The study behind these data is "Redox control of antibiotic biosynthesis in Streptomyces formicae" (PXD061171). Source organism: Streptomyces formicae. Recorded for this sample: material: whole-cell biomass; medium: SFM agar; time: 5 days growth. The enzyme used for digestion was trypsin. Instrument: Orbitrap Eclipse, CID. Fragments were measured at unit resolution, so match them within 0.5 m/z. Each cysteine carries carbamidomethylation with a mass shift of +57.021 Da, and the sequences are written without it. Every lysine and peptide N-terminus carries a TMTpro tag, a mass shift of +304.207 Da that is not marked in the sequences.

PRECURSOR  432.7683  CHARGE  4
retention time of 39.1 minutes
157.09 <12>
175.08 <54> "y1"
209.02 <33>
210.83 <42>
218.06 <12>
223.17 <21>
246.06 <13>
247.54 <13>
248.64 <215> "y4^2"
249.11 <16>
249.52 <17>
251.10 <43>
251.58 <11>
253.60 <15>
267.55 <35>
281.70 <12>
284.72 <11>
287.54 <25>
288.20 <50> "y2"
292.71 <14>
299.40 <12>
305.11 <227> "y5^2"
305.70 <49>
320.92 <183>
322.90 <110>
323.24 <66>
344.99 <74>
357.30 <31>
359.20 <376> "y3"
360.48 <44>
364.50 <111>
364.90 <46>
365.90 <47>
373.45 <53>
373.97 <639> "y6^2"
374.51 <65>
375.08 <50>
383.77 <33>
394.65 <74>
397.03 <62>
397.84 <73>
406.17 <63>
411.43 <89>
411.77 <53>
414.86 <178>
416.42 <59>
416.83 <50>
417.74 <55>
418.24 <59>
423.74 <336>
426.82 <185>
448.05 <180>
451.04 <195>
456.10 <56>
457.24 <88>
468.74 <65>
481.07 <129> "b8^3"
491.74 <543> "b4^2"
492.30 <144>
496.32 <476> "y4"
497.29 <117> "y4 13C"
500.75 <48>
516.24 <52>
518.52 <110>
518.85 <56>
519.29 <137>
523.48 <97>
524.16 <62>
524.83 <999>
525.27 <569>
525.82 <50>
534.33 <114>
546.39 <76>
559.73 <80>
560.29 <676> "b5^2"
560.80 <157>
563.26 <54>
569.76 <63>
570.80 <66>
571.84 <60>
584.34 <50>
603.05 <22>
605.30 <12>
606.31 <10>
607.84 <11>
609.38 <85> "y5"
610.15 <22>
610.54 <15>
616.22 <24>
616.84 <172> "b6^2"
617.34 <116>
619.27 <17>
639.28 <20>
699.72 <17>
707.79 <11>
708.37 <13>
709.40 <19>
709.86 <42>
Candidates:
#1 KSSAHLHALR: 99%
Modifications: only the fixed ones; Molecular formula: C64[13C]14H132N20[15N]4O19; Calculated monoisotopic mass: 1727.0452 Da; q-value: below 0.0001; Organism: Streptomyces formicae; Precursor neutral mass: 1727.044 Da; Order not shown by the fragments: K1-A4